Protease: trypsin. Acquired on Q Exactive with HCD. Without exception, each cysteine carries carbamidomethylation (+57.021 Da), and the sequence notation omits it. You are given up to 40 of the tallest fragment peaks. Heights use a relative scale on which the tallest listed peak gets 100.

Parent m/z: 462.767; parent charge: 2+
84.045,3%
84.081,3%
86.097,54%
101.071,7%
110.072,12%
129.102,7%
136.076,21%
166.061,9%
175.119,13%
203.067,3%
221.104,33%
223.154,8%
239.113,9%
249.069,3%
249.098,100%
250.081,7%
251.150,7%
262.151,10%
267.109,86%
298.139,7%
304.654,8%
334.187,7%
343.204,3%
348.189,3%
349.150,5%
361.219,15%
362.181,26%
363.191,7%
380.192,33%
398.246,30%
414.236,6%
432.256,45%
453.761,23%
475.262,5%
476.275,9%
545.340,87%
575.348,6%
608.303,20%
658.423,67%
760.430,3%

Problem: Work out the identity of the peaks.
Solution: y_1 +R at 175.12, y_2 +S at 262.15, y_3 +V at 361.22, y_4 +A at 432.26, y_5 +L at 545.34, y_6 +I at 658.42, y_7^2 +H at 398.25, b_2 +EH at 267.11, b_3 +I at 380.19, y_3-18 at 343.20, b_2-18 at 249.10, b_3-18 at 362.18, b_4-18 at 475.26, a_2 at 239.11, precursor-18^2 at 453.76, int HI-28 at 223.15, int HI at 251.15, Imm-E-18 at 84.05, Imm-L/I at 86.10, Imm-H at 110.07

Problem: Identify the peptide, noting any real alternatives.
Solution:
  EHILAVSR	0.99

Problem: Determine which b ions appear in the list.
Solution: b2 and b3.

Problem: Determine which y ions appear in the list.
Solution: y1, y2, y3, y4, y5, y6 and y7.